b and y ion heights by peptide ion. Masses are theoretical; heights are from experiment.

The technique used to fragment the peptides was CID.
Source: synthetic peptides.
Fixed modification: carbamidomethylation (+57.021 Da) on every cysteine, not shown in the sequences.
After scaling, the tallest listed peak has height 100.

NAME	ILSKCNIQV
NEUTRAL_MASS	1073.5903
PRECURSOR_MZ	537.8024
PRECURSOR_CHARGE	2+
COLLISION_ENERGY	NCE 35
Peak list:
227.175 = 15 <b2>, 246.145 = 9 <y2>, 314.207 = 2 <b3>, 359.229 = 2 <y3>, 415.234 = 5 <b7(2+)>,
424.718 = 6 <y7(2+)>, 442.302 = 2 <b4>, 473.272 = 3 <y4>, 479.263 = 100 <b8(2+)>, 481.260 = 19 <y8(2+)>,
602.333 = 2 <b5>, 633.302 = 2 <y5>, 716.376 = 3 <b6>, 761.397 = 3 <y6>, 829.460 = 32 <b7>,
848.429 = 47 <y7>, 957.519 = 3 <b8>, 961.514 = 2 <y8>

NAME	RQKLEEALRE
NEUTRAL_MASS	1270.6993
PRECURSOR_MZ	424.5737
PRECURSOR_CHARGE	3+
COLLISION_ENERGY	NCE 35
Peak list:
148.060 = 3 <y1>, 207.135 = 3 <b3(2+)>, 244.645 = 3 <y4(2+)>, 263.677 = 36 <b4(2+)>, 285.167 = 21 <b2>,
304.162 = 24 <y2>, 328.198 = 26 <b5(2+)>, 392.719 = 14 <b6(2+)>, 413.262 = 80 <b3>, 417.246 = 37 <y3>,
484.780 = 7 <b8(2+)>, 488.283 = 90 <y4>, 494.277 = 6 <y8(2+)>, 526.346 = 27 <b4>, 558.306 = 3 <y9(2+)>,
562.830 = 6 <b9(2+)>, 617.325 = 100 <y5>, 655.389 = 7 <b5>, 746.368 = 39 <y6>, 859.452 = 4 <y7>

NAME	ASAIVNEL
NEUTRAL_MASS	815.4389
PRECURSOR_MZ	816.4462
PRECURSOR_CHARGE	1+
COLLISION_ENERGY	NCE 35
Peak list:
343.198 = 16 <b4>, 375.187 = 4 <y3>, 442.266 = 28 <b5>, 474.256 = 21 <y4>, 556.309 = 15 <b6>,
587.340 = 14 <y5>, 658.377 = 11 <y6>, 685.352 = 100 <b7>

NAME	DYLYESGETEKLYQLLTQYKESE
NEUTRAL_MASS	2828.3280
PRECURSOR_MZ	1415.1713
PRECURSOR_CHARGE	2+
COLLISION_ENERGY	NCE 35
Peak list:
492.230 = 23 <y4>, 555.245 = 3 <b4>, 655.293 = 44 <y5>, 658.288 = 2 <b11(2+)>, 684.288 = 7 <b5>,
714.830 = 2 <b12(2+)>, 771.320 = 6 <b6>, 783.352 = 13 <y6>, 796.362 = 4 <b13(2+)>, 821.938 = 3 <y13(2+)>,
828.341 = 5 <b7>, 860.391 = 8 <b14(2+)>, 884.400 = 58 <y7>, 886.459 = 4 <y14(2+)>, 916.933 = 8 <b15(2+)>,
936.983 = 2 <y15(2+)>, 957.384 = 16 <b8>, 973.475 = 4 <b16(2+)>, 997.484 = 39 <y8>, 1001.504 = 4 <y16(2+)>,
1023.999 = 7 <b17(2+)>, 1030.015 = 4 <y17(2+)>, 1058.431 = 8 <b9>, 1073.531 = 48 <y18(2+)>, 1088.028 = 1 <b18(2+)>,
1110.568 = 34 <y9>, 1138.052 = 10 <y19(2+)>, 1169.560 = 30 <b19(2+)>, 1187.474 = 15 <b10>, 1219.584 = 41 <y20(2+)>,
1233.607 = 3 <b20(2+)>, 1238.626 = 22 <y10>, 1276.126 = 32 <y21(2+)>, 1298.129 = 91 <b21(2+)>, 1315.569 = 8 <b11>,
1341.645 = 8 <b22(2+)>, 1357.658 = 100 <y22(2+)>, 1401.690 = 17 <y11>, 1428.653 = 32 <b12>, 1514.774 = 28 <y12>,
1591.716 = 32 <b13>, 1642.869 = 28 <y13>, 1719.775 = 21 <b14>, 1771.911 = 12 <y14>, 1832.859 = 20 <b15>,
1872.959 = 21 <y15>, 1945.943 = 29 <b16>

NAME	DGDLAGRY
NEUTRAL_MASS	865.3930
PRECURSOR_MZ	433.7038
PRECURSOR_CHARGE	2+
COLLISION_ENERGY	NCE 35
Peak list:
173.056 = 4 <b2>, 182.081 = 19 <y1>, 288.083 = 36 <b3>, 290.166 = 1 <y5(2+)>, 338.182 = 3 <y2>,
343.167 = 5 <b7(2+)>, 347.680 = 5 <y6(2+)>, 376.190 = 4 <y7(2+)>, 395.204 = 89 <y3>, 401.167 = 42 <b4>,
466.241 = 100 <y4>, 472.204 = 58 <b5>, 529.225 = 2 <b6>, 579.325 = 30 <y5>, 685.326 = 18 <b7>,
694.352 = 5 <y6>

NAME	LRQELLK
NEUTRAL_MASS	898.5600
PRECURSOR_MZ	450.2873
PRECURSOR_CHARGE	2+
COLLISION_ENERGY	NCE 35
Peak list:
147.113 = 15 <y1>, 260.197 = 10 <y2>, 270.192 = 3 <b2>, 320.692 = 3 <b5(2+)>, 373.281 = 14 <y3>,
393.745 = 2 <y6(2+)>, 398.251 = 2 <b3>, 527.294 = 27 <b4>, 630.382 = 5 <y5>, 640.378 = 48 <b5>,
753.462 = 100 <b6>

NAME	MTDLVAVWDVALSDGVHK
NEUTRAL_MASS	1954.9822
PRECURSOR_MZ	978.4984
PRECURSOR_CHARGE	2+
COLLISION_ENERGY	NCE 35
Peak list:
348.122 = 4 <b3>, 383.240 = 2 <y3>, 440.262 = 15 <y4>, 461.206 = 6 <b4>, 555.289 = 10 <y5>,
560.275 = 6 <b5>, 613.812 = 7 <y11(2+)>, 631.312 = 17 <b6>, 642.321 = 22 <y6>, 663.346 = 2 <y12(2+)>,
698.865 = 4 <y13(2+)>, 730.380 = 18 <b7>, 748.399 = 2 <y14(2+)>, 755.405 = 28 <y7>, 804.941 = 10 <y15(2+)>,
826.442 = 28 <y8>, 862.454 = 5 <y16(2+)>, 905.446 = 2 <b17(2+)>, 912.978 = 2 <y17(2+)>, 916.460 = 16 <b8>,
925.510 = 20 <y9>, 1031.487 = 8 <b9>, 1040.537 = 41 <y10>, 1130.555 = 7 <b10>, 1201.592 = 13 <b11>,
1226.616 = 100 <y11>, 1314.676 = 9 <b12>, 1325.685 = 44 <y12>, 1396.722 = 58 <y13>, 1401.708 = 2 <b13>,
1495.790 = 8 <y14>, 1516.735 = 6 <b14>, 1672.825 = 3 <b16>, 1809.884 = 6 <b17>

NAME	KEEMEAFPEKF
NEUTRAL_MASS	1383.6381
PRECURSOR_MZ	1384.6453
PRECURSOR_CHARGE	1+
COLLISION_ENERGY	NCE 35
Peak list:
518.228 = 1 <b4>, 520.277 = 8 <y4>, 647.271 = 6 <b5>, 667.345 = 8 <y5>, 718.308 = 8 <b6>,
738.382 = 8 <y6>, 865.376 = 100 <b7>, 867.425 = 4 <y7>, 962.429 = 4 <b8>, 998.465 = 9 <y8>,
1091.471 = 23 <b9>, 1127.508 = 12 <y9>, 1219.566 = 40 <b10>, 1256.550 = 8 <y10>

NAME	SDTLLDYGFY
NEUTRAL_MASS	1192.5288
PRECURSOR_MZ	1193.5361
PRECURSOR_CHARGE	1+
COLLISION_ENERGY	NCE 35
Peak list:
530.282 = 4 <b5>, 549.234 = 3 <y4>, 645.309 = 7 <b6>, 664.261 = 3 <y5>, 777.345 = 4 <y6>,
808.372 = 22 <b7>, 865.394 = 24 <b8>, 890.429 = 1 <y7>, 991.477 = 1 <y8>, 1012.462 = 100 <b9>

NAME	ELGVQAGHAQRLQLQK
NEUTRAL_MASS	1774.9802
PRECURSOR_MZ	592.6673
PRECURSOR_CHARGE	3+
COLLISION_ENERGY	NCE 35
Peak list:
243.134 = 2 <b2>, 457.283 = 5 <y7(2+)>, 492.801 = 12 <y8(2+)>, 561.331 = 7 <y9(2+)>, 574.302 = 5 <b11(2+)>,
589.841 = 10 <y10(2+)>, 625.360 = 59 <y11(2+)>, 689.389 = 100 <y12(2+)>, 738.923 = 5 <y13(2+)>, 767.434 = 76 <y14(2+)>,
815.445 = 7 <b15(2+)>

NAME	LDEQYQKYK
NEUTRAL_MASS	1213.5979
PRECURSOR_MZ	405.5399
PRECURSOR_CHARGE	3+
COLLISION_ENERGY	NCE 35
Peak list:
147.113 = 1 <y1>, 229.118 = 7 <b2>, 310.176 = 1 <y2>, 365.200 = 2 <y5(2+)>, 429.229 = 4 <y6(2+)>,
438.271 = 1 <y3>, 493.751 = 33 <y7(2+)>, 534.753 = 2 <b8(2+)>, 551.264 = 100 <y8(2+)>

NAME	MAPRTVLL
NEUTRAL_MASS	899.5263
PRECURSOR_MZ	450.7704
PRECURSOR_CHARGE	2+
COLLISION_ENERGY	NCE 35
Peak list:
132.102 = 4 <y1>, 203.085 = 28 <b2>, 245.186 = 21 <y2>, 328.681 = 4 <b6(2+)>, 349.732 = 88 <y6(2+)>,
385.250 = 39 <y7(2+)>, 456.239 = 1 <b4>, 557.286 = 2 <b5>, 601.403 = 2 <y5>, 656.355 = 32 <b6>,
698.456 = 100 <y6>, 769.493 = 40 <y7>